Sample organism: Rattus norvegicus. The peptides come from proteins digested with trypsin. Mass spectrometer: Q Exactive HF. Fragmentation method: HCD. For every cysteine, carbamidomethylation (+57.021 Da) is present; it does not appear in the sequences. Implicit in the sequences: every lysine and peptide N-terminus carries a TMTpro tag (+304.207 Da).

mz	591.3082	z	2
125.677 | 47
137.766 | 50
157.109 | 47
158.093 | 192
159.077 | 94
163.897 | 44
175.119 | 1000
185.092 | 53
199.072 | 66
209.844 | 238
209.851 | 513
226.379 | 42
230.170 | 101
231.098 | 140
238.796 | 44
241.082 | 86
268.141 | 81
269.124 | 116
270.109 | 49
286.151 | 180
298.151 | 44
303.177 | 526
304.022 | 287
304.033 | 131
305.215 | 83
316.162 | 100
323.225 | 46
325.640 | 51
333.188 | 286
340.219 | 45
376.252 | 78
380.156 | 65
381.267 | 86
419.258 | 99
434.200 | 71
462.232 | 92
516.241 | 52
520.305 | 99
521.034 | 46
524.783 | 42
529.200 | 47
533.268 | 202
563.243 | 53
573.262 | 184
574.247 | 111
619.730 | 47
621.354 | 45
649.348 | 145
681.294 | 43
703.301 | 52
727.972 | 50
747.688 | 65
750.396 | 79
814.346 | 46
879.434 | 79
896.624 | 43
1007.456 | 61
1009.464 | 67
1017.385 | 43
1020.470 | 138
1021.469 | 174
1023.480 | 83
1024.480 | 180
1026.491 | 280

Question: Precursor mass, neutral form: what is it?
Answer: The neutral mass is 1180.602 Da, from (m/z − 1.00728) × 2.

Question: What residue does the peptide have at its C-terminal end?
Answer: R, that is, arginine.

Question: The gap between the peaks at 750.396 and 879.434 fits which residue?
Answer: The residue mass of glutamate (E) is 129.043, which matches the gap of 129.038.

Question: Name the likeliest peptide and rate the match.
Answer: NTETEQR
Estimated confidence: secure

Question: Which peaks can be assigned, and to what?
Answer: [(157.11, "y1-H2O"), (158.09, "y1-NH3"), (175.12, "y1"), (286.15, "y2-NH3"), (303.18, "y2"), (305.22, "whole tag"), (419.26, "b1"), (516.24, "y4-NH3"), (520.31, "b2"), (533.27, "y4"), (621.35, "a3"), (649.35, "b3"), (750.40, "b4"), (879.43, "b5")]

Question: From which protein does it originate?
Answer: Unconventional myosin-VI (Myo6, A0A8I6ACM8), residues 1132 to 1138; it is shared, with other genes numbering 1.

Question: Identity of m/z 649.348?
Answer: It is b3 at m/z 649.348: the first 3 residues (NTE), charge 1+.

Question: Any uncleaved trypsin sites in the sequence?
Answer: Count: 0.

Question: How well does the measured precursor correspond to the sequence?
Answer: The expected m/z is 591.3077, making the error +0.8 ppm.